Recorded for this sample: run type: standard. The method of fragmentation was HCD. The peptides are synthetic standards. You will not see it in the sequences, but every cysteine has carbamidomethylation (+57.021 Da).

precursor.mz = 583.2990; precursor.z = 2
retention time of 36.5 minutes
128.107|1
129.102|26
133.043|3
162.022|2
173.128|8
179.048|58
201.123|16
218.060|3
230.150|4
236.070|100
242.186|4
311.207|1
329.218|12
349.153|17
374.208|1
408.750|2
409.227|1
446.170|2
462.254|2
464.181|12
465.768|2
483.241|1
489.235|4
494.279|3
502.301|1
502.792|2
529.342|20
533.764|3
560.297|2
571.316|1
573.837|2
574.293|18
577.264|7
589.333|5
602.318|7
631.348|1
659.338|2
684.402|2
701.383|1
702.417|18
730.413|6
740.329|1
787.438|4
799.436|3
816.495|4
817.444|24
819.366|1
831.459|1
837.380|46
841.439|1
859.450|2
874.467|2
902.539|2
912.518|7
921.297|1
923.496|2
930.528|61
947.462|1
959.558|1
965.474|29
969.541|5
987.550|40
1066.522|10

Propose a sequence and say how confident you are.
VTKPYLDIGC (99%)

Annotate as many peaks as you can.
133.043 (imm. C(cam)); 173.128 (a_2); 179.048 (y_1); 201.123 (b_2); 218.060 (y_2-H2O); 230.150 (int. TK); 236.070 (y_2); 311.207 (b_3-H2O); 329.218 (b_3); 349.153 (y_3); 374.208 (int. PYL); 409.227 (b_7++); 446.170 (y_4-H2O); 464.181 (y_4); 465.768 (b_8++); 483.241 (y_8++); 489.235 (int. PYLD); 494.279 (b_9++); 502.301 (int. KPYL); 533.764 (y_9++); 574.293 (precursor-H2O++); 577.264 (y_5); 589.333 (b_5); 602.318 (int. PYLDI); 659.338 (int. PYLDIG); 684.402 (b_6-H2O); 702.417 (b_6); 740.329 (y_6); 799.436 (b_7-H2O); 817.444 (b_7); 819.366 (y_7-H2O); 837.380 (y_7); 902.539 (a_8); 912.518 (b_8-H2O); 930.528 (b_8); 947.462 (y_8-H2O); 959.558 (a_9); 965.474 (y_8); 969.541 (b_9-H2O); 987.550 (b_9); 1066.522 (y_9)

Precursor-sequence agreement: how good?
Against the calculated m/z of 583.2997, the error is -1.2 ppm.

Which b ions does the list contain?
b2, b3, b5, b6, b7, b8 and b9.

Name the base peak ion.
Ion y_2 is the peak at m/z 236.070: the last 2 residues (GC), charge 1+.